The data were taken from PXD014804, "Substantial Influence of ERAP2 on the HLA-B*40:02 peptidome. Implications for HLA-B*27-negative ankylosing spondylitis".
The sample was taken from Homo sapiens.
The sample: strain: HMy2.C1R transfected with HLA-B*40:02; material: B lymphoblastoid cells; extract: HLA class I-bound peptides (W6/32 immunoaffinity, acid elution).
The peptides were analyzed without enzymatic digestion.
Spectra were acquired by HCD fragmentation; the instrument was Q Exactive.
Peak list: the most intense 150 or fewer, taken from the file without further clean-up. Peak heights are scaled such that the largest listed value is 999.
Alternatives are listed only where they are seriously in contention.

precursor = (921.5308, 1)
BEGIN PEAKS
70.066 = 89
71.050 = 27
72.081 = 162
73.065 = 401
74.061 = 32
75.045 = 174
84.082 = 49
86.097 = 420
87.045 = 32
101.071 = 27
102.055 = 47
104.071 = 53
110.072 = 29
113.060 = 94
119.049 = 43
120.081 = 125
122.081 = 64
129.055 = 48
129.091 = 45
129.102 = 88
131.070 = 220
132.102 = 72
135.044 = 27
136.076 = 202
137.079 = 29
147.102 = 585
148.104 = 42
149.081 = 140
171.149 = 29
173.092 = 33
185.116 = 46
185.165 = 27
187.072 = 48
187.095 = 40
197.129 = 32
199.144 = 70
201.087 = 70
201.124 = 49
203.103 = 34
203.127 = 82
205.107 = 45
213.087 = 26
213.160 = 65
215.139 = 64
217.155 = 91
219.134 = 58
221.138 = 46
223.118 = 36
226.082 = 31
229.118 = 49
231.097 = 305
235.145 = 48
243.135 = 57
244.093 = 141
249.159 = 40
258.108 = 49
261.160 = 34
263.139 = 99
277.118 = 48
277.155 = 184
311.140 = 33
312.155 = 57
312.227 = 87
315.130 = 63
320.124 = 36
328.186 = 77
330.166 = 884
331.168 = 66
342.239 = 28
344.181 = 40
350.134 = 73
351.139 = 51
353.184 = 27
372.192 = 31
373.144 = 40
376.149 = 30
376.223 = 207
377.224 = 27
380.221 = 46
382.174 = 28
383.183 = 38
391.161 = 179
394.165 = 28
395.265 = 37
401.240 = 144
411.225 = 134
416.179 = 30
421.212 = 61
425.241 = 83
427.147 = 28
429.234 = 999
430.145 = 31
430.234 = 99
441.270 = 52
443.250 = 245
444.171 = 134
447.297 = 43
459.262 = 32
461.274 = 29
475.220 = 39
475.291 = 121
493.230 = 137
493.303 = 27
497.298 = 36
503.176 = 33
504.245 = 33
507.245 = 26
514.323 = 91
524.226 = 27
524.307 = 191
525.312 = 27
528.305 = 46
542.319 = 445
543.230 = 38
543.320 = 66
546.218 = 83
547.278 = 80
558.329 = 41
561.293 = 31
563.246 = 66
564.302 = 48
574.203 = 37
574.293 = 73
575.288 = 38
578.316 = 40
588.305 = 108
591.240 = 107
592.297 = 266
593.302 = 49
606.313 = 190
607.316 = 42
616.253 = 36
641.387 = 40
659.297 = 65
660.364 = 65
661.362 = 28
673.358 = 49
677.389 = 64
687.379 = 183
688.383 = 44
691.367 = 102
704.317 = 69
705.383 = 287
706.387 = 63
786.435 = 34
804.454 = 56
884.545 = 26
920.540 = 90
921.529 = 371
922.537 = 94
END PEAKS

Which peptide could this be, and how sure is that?
1) TEVVIYVV: 99%

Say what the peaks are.
72.081	immonium V
74.061	a1
86.097	immonium L/I
102.055	immonium E
136.076	immonium Y
137.079	immonium Y isotope
199.144	y2-H2O
203.103	a2
217.155	y2
231.097	b2
312.227	internal-VVI
328.186	internal-EVV
330.166	b3
331.168	b3 isotope
376.223	internal-VIY
377.224	internal-VIY isotope
380.221	y3
401.240	a4
411.225	b4-H2O
429.234	b4
430.234	b4 isotope
441.270	internal-EVVI
475.291	y4-H2O
493.303	y4
514.323	a5
524.307	b5-H2O
525.312	b5-H2O isotope
542.319	b5
543.320	b5 isotope
677.389	a6
705.383	b6
706.387	b6 isotope
786.435	b7-H2O
804.454	b7
921.529	prec
922.537	prec isotope

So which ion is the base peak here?
m/z 429.234 = b4; the first 4 residues (TEVV), charge 1+.

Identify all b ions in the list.
b2, b3, b4, b5, b6 and b7.